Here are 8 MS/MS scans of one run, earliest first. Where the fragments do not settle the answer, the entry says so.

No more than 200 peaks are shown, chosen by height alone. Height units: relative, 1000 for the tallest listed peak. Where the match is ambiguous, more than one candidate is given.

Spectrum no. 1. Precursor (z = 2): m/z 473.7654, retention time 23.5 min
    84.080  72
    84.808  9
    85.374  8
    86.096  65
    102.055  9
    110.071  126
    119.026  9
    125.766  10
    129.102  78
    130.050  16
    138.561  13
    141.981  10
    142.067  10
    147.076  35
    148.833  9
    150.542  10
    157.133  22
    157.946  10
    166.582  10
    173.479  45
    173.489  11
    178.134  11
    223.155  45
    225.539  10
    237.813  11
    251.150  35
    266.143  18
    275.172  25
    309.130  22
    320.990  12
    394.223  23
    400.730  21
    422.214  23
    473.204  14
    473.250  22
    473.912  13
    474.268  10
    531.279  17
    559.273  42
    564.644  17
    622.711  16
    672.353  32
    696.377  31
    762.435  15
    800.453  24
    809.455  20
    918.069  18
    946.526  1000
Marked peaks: y1+ +Q = 147.076, y2+ +K = 275.172, y6+ = 696.377, y7+ +L = 809.455, b2+ +HL = 251.150, b4+ +NG = 422.214, b5+ +H = 559.273, b6+ +I = 672.353, b7+ +K = 800.453, b7++ = 400.730, y1-NH3+ = 130.050, a2+ = 223.155, a4+ = 394.223, a5+ = 531.279, p+ = 946.526, internal-NGH = 309.130, Imm-K-NH3 = 84.080, Imm-L/I = 86.096, Imm-H = 110.071
Plausible peptides:
- HLNGHIKQ: 95%
Modified residues: none; Order not shown by the fragments: N3-G4

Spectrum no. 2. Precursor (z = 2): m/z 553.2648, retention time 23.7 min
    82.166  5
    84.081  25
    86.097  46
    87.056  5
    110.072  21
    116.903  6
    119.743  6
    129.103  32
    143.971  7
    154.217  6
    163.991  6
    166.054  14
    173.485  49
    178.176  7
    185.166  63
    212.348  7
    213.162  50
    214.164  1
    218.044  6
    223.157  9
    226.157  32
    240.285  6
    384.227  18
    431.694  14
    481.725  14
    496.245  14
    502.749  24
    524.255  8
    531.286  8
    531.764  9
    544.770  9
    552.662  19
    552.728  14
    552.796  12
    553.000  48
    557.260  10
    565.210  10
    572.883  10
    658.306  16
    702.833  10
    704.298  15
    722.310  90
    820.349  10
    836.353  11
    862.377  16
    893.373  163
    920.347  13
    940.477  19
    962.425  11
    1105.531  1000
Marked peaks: y1+ +M(ox) = 166.054, y6+ = 722.310, y7+ +N = 836.353, y8+ +G = 893.373, b2+ +VL = 213.162, b4+ +GN = 384.227, b9+ = 940.477, y6-CH4SO+ = 658.306, y6-H2O+ = 704.298, a2+ = 185.166, p+ = 1105.531, internal-PKSDE = 557.260, Imm-K-NH3 = 84.081, Imm-L/I = 86.097, Imm-N = 87.056, b2+ isotope = 214.164
Plausible peptides:
- VLGNPKSDEM(ox): 90%
Modified residues: oxidation on M10; Order not shown by the fragments: V1-L2, P5-E9

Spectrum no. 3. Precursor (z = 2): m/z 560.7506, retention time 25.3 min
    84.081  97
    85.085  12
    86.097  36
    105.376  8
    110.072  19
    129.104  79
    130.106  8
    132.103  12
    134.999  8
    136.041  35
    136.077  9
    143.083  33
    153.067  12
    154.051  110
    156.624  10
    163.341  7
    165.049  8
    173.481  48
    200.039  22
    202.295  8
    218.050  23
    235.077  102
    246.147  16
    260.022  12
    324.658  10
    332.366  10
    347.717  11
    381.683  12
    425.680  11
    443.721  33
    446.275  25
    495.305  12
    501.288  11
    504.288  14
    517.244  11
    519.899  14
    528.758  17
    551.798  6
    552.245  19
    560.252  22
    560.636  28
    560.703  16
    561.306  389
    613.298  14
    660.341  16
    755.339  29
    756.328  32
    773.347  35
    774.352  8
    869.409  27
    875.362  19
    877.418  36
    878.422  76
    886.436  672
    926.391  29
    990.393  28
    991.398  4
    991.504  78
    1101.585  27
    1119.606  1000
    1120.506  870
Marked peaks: y1+ +L = 132.103, y2+ +N = 246.147, y5+ +REE = 660.341, y7+ +PE = 886.436, y7++ = 443.721, y8++ +M(ox) = 517.244, b2+ +SM(ox) = 235.077, b7+ = 875.362, y7-NH3+ = 869.409, p-CH4SO++ = 528.758, p-NH3++ = 552.245, p+ = 1120.506, internal-PEREEN = 755.339, Imm-L/I = 86.097
Plausible peptides:
- SM(ox)PEREENL: 85%
- other: 15%
Modified residues: oxidation on M2; Order not shown by the fragments: P3-E4, R5-E7

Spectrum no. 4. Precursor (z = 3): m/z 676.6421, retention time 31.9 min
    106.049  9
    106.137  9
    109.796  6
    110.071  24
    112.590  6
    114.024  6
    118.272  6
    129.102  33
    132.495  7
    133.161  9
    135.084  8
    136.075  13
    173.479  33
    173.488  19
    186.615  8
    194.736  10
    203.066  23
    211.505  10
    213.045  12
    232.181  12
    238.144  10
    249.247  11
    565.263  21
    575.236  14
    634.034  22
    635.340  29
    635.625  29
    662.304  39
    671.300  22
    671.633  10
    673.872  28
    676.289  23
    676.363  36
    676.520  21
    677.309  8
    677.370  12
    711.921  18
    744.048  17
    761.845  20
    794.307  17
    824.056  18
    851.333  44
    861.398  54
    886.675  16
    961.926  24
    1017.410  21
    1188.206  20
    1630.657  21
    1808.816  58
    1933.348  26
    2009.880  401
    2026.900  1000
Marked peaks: no ion series assigned
Plausible peptides: no reliable match

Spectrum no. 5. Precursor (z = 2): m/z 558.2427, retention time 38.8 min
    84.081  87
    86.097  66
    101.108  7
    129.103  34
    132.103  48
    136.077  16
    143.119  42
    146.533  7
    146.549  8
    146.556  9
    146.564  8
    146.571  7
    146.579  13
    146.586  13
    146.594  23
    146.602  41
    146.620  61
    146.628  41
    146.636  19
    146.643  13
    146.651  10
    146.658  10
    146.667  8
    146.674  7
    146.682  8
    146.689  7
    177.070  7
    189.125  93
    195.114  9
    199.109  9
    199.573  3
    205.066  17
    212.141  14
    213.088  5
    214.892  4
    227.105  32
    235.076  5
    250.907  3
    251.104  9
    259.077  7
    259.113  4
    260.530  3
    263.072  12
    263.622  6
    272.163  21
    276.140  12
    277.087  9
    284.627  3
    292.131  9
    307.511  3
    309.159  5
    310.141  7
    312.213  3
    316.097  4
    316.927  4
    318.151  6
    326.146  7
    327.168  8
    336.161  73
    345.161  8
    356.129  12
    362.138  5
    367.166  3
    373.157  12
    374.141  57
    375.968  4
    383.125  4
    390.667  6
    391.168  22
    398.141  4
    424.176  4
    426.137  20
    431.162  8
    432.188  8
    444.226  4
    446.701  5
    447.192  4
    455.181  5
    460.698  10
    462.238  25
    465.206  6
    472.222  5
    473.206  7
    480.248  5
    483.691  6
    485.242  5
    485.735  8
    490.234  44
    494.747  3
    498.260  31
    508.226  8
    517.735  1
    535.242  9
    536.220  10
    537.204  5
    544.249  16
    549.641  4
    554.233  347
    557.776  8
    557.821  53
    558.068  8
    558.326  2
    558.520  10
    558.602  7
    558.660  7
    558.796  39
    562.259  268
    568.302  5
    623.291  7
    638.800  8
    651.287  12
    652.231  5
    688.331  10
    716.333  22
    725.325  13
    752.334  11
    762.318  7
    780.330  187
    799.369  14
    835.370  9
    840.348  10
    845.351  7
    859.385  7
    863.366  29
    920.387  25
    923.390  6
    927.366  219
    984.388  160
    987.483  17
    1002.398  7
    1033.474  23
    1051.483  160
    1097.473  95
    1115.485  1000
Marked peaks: y3+ +MVS = 336.161, y4+ +E = 465.206, y5+ +P = 562.259, y6+ +Y = 725.325, b2+ +M(ox)D = 263.072, b3+ +K = 391.168, b4+ +Y = 554.233, b5+ +P = 651.287, b5++ = 326.146, b6+ +E = 780.330, b6++ = 390.667, y3-H2O+ = 318.151, y4-H2O+ = 447.192, y5-H2O+ = 544.249, b3-CH4SO+ = 327.168, b3-H2O+ = 373.157, b3-NH3+ = 374.141, b4-CH4SO+ = 490.234, b4-H2O+ = 536.220, b4-NH3+ = 537.204, b6-CH4SO+ = 716.333, b6-H2O+ = 762.318, a2+ = 235.076, a5+ = 623.291, a6+ = 752.334, p+ = 1115.485, Imm-K-NH3 = 84.081, Imm-K = 101.108, Imm-Y = 136.077
Plausible peptides:
- M(ox)DKYPEMVS: 90%
Modified residues: oxidation on M1; Order not shown by the fragments: M1-D2, M7-S9

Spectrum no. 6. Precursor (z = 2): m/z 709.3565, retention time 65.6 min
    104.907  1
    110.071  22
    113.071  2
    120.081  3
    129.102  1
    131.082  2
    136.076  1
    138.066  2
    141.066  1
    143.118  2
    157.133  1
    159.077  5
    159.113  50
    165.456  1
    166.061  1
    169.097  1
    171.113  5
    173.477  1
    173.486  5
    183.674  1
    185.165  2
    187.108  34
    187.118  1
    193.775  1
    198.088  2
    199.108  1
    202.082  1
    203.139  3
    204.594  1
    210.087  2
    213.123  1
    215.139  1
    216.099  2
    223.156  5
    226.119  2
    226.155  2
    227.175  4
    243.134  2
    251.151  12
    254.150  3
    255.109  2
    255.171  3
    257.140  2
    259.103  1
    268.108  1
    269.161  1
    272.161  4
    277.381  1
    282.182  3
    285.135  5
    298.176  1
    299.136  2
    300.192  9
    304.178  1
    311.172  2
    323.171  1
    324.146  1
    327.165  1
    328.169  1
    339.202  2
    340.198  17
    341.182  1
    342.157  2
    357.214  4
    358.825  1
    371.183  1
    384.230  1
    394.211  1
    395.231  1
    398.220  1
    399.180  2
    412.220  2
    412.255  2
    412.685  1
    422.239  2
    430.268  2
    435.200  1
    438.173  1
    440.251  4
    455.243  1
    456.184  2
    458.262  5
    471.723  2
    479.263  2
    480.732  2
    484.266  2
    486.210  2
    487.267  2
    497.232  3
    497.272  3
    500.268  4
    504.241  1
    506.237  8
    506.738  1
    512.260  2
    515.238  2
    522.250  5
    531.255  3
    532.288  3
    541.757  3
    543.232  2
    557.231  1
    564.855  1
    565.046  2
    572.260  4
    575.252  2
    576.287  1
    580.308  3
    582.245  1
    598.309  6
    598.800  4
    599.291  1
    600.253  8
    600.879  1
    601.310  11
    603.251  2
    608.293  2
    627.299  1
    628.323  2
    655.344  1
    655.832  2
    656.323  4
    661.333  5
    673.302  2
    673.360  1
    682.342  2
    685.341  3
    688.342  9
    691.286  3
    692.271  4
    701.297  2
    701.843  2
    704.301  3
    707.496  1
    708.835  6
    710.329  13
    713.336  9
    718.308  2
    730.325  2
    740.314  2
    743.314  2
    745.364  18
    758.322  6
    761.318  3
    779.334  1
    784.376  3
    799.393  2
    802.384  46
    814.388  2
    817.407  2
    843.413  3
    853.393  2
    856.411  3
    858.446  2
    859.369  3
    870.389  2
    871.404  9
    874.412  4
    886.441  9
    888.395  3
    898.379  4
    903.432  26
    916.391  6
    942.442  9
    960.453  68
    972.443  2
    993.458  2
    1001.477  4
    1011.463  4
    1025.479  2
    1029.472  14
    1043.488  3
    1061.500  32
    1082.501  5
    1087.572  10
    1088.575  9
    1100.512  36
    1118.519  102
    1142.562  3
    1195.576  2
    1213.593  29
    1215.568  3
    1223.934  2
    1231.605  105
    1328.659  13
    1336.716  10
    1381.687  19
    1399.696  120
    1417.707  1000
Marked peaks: y2+ +LA = 203.139, y3+ +H = 340.198, y4+ +F = 487.267, y6+ +GG = 601.310, y7+ +S = 688.342, y8+ +G = 745.364, y9+ +G = 802.384, y10+ +T = 903.432, y11+ +G = 960.453, y11++ = 480.732, y12+ +T = 1061.500, y12++ = 531.255, y13+ +G = 1118.519, y14+ +L = 1231.605, b2+ +SV = 187.108, b3+ +L = 300.192, b4+ +G = 357.214, b5+ +T = 458.262, b10+ = 817.407, b14+ = 1215.568, b14++ = 608.293, b15+ +L = 1328.659, y9-H2O+ = 784.376, y11-H2O+ = 942.442, y11-H2O++ = 471.723, y12-H2O+ = 1043.488, y12-H2O++ = 522.250, y13-H2O+ = 1100.512, y14-H2O+ = 1213.593, b2-H2O+ = 169.097, b3-H2O+ = 282.182, b4-H2O+ = 339.202, b5-H2O+ = 440.251, b6-H2O+ = 497.272, b8-H2O+ = 655.344, b10-H2O+ = 799.393, b11-H2O+ = 856.411, b14-H2O++ = 599.291, b15-H2O++ = 655.832, a2+ = 159.113, a5+ = 430.268, p+ = 1417.707, internal-GTG-H2O = 198.088, internal-GGS = 202.082, internal-GTG = 216.099, internal-LGT-H2O = 254.150, internal-GGSG = 259.103, internal-LGT = 272.161, internal-GFH = 342.157, internal-FHL = 398.220, internal-GGFH = 399.180, internal-GFHL = 455.243, Imm-H = 110.071, Imm-F = 120.081
Plausible peptides:
- SVLGTGTGGSGGFHLA: 99%
Modified residues: none; Order not shown by the fragments: S1-V2

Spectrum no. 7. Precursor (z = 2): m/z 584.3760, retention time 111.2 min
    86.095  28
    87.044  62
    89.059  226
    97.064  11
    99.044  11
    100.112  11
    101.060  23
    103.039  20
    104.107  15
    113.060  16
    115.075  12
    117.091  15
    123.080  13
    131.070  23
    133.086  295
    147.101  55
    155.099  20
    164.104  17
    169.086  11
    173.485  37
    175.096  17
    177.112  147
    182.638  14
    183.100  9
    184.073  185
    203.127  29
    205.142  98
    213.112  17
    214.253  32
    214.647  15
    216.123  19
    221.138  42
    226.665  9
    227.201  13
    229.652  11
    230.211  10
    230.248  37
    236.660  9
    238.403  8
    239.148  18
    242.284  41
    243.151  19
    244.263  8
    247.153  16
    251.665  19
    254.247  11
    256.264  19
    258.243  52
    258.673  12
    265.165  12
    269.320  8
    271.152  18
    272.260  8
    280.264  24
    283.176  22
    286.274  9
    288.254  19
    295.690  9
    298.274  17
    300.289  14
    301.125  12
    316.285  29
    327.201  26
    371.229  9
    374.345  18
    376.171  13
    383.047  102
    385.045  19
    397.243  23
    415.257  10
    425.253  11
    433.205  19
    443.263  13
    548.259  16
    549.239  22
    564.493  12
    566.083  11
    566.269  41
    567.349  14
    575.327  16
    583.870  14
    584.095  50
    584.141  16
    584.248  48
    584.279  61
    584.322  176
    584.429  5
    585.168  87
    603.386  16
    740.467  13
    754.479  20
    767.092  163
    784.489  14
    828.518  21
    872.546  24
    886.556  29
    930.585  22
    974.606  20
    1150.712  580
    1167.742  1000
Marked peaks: no ion series assigned
Plausible peptides: no reliable match

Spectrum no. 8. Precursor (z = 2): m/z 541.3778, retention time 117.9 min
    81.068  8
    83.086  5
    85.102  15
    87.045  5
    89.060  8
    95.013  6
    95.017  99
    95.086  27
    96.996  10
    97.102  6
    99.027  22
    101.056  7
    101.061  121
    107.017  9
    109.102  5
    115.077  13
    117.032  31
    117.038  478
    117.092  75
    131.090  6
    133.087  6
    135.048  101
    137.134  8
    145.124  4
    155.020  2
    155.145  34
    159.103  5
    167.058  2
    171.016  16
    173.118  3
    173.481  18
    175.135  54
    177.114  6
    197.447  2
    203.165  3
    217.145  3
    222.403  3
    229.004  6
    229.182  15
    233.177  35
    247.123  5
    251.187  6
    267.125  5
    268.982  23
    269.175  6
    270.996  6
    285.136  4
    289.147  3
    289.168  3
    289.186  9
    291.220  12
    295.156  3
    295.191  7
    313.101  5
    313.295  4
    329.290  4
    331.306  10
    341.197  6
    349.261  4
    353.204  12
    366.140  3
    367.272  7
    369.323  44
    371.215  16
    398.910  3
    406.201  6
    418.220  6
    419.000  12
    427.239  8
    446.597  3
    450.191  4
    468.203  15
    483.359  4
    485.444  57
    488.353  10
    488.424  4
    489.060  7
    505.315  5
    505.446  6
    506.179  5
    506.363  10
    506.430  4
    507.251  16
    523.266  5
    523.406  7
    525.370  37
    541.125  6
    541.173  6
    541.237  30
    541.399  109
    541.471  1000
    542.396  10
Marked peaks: no ion series assigned
Plausible peptides: no reliable match

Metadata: This one is from Homo sapiens. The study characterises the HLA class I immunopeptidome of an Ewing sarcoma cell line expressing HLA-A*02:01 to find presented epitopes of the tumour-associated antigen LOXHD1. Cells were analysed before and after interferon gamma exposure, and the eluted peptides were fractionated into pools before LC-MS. Recorded for this sample: run type: fraction series; strain: SK-N-MC expressing HLA-A*02:01; material: cells; health: Ewing sarcoma; treatment: untreated; extract: HLA class I peptides (bb7.2 immunoprecipitation); fraction: 2. No protease digestion was performed before the peptides were measured. Tandem mass spectra were obtained on Orbitrap Fusion.